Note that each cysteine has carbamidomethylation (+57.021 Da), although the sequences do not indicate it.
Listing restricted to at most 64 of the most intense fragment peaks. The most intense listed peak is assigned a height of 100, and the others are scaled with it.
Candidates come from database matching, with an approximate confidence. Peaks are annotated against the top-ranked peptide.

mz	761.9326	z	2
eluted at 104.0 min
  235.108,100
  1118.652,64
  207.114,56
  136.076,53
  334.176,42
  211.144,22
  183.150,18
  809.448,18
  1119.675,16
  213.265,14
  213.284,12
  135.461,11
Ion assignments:
136.076 → imm. Y
183.150 → int. PL-CO
207.114 → a2
211.144 → int. PL
235.108 → b2
334.176 → b3
809.448 → y7
1118.652 → y10
Proposed peptide: AYVAPLVYATLVSR (confidence 0.90)
Modifications: none
Elemental formula: C72H115N17O19
Precursor mass error: -3.2 ppm
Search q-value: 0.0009
Neutral mass: 1521.851 Da

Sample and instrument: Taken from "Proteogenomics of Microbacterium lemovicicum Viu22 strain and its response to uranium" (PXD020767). The sample is from Microbacterium sp. LEw-1055. Sample details: strain: Viu22. Proteolysis was carried out with trypsin. Instrument | Q Exactive HF.